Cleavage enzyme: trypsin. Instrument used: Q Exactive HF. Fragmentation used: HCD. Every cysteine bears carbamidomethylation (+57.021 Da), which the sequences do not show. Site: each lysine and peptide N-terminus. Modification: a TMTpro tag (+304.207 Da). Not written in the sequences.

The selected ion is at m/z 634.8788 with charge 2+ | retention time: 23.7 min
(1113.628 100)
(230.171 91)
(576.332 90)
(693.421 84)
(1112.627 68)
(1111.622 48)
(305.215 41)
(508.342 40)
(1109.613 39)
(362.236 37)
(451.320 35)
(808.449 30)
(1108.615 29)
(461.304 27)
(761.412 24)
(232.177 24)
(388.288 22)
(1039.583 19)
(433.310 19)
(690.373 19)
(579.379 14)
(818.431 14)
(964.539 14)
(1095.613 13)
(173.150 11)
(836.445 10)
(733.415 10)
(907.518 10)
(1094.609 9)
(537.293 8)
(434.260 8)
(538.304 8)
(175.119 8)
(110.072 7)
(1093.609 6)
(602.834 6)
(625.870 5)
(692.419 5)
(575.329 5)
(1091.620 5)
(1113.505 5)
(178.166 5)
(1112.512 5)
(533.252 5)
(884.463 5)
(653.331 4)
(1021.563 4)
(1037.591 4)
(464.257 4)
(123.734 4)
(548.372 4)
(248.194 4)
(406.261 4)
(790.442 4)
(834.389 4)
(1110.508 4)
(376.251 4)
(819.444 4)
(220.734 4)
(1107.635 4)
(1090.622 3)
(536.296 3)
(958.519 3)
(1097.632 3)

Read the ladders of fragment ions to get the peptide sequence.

The neutral mass calculated from the precursor m/z 634.8788 and charge 2+ is 1267.743 Da.

y series, C-terminal residue first, counted from water plus a proton (19.018):
y1 451.320: +432.302 = K(+304.21)
y2 508.342: +57.022 = G
y3 579.379: +71.037 = A
y? 693.421: +114.042 = possibly N, or G + G
y? 808.449: +115.028 = D
y? 907.518: +99.069 = V
How far from the last y ion to MH+? 361.23 = G with the terminal +304.21

b series, read from the N-terminus, beginning at a proton (1.007):
b1 362.236: +361.229 = G with the terminal +304.21
b2 461.304: +99.068 = V
b3 576.332: +115.028 = D
b? 690.373: +114.041 = possibly N, or G + G
b? 761.412: +71.039 = A
b? 818.431: +57.019 = G
Delta (MH+ - H2O - last b): 432.31 = K(+304.21)

Combined: GVD[gap 114.041]AGK. These steps give only the mass of each gap.

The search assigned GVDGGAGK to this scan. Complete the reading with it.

114.041 = GG (calculated 114.043)
Its calculated mass is 1267.738 Da, and the precursor gives 1267.743.

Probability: 99%
Peak labels:
ion	m/z
tag ion	305.215
b1	362.236
a2	433.310
y1	451.320
b2	461.304
y2	508.342
b3	576.332
y3	579.379
parent-H2O++	625.870
b5	690.373
y5	693.421
a6	733.415
b6	761.412
y6-H2O	790.442
y6	808.449
b7	818.431
y7	907.518